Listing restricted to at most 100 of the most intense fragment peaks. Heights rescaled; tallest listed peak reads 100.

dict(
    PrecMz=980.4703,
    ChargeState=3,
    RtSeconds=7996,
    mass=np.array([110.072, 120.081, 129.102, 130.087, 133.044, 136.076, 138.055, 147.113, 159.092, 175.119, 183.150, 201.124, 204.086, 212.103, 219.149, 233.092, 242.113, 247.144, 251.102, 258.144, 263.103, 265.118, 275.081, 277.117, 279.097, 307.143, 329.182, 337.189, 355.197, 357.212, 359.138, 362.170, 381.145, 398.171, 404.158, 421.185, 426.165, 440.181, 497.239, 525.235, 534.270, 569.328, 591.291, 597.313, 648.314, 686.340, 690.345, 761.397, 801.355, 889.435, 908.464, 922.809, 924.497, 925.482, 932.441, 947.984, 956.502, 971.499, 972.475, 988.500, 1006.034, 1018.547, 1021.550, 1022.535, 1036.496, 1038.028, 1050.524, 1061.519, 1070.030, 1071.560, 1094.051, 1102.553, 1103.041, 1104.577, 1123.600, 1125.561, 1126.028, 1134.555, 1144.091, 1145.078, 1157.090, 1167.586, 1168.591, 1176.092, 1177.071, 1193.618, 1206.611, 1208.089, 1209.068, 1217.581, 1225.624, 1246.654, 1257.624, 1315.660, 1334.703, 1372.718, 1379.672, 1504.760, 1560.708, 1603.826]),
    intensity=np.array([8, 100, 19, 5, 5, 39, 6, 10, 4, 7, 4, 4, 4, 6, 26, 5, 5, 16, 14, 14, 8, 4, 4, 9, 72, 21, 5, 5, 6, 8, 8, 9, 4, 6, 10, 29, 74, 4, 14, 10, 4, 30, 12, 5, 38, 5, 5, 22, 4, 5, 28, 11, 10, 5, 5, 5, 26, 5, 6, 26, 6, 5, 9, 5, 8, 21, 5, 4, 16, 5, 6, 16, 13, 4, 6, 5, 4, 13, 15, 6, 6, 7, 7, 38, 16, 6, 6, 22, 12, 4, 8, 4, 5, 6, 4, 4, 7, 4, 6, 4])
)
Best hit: YDFVFEYPRPVM[Oxidation]PNM[Oxidation]IFLGGINC[Carbamidomethyl]K, low; else YDFVFEYPRPVM[Oxidation]PNM[Oxidation]IFIGGINC[Carbamidomethyl]K, low
Mass alone cannot separate the I and L versions.
Peak annotations (best match): F immonium (120.081), y1-H2O (129.102), y1-NH3 (130.087), C(cam) immonium (133.044), Y immonium (136.076), y1 (147.113), PN internal (212.103), FV-CO internal (219.149), FV internal (247.144), a2 (251.102), DF internal (263.103), NC[Carbamidomethyl] internal (275.081), FE internal (277.117), b2 (279.097), y2 (307.143), M[Oxidation]PN internal (359.138), DFV internal (362.170), a3 (398.171), y3-NH3 (404.158), y3 (421.185), b3 (426.165), FEY internal (440.181), a4 (497.239), b4 (525.235), y4 (534.270), y5 (591.291), PRPVM[Oxidation] internal (597.313), y6 (648.314), y12^2 (690.345), y7 (761.397), y8 (908.464), y17-CH4SO^2 (956.502), y17^2 (988.500), y9 (1021.550), y18-CH4SO^2 (1038.028), y18-NH3^2 (1061.519), y18^2 (1070.030), y19-CH4SO^2 (1102.553), y19-NH3^2 (1126.028), y19^2 (1134.555), y10 (1168.591), y20-CH4SO^2 (1176.092), y20^2 (1208.089), y21-CH4SO^2 (1225.624), y21^2 (1257.624), y12 (1379.672), b12 (1560.708)

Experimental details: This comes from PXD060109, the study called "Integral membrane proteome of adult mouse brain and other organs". In terms of species, the sample is from Mus musculus. Conditions of this sample: genotype: wild type; material: lung; extract: integral membrane fraction (carbonate-extracted); time: adult. The digestion used trypsin.